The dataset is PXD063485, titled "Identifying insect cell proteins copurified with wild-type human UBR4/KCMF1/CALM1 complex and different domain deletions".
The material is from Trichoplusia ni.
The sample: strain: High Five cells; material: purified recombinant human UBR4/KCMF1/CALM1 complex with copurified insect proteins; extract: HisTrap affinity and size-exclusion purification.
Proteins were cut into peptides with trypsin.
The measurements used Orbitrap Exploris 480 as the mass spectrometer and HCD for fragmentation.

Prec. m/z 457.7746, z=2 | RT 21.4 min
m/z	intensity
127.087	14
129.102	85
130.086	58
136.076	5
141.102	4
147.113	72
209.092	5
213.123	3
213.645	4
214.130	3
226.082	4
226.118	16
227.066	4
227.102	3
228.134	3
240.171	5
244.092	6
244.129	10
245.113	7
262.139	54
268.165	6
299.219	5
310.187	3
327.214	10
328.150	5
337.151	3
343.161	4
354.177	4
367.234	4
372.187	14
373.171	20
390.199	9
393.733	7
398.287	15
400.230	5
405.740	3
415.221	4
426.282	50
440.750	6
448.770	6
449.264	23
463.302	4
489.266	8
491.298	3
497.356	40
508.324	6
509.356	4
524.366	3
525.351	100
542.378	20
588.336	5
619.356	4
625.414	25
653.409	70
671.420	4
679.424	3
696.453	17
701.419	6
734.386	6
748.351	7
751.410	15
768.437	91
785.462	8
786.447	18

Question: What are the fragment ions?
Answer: y1-H2O 129.102, y1-NH3 130.086, y1 147.113, b1 214.130, VQ internal 228.134, QD internal 244.092, y2-H2O 244.129, y2-NH3 245.113, y2 262.139, a2 299.219, b2-NH3 310.187, b2 327.214, VQD internal 343.161, y3-H2O 372.187, y3-NH3 373.171, y3 390.199, a3 398.287, b3 426.282, precursor-H2O++ 448.770, precursor-NH3++ 449.264, y4 489.266, a4 497.356, b4-NH3 508.324, b4 525.351, y5 588.336, a5 625.414, b5 653.409, y6 701.419, b6-NH3 751.410, b6 768.437

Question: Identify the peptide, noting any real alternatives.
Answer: [+57.0215]-RLVVQDK (prob. 0.90)

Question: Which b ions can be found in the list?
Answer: b1, b2, b3, b4, b5 and b6.

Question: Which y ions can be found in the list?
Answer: y1, y2, y3, y4, y5 and y6.

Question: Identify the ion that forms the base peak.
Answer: m/z 525.351 is labelled b4, which refers to the first 4 residues (RLVV), charge 1+.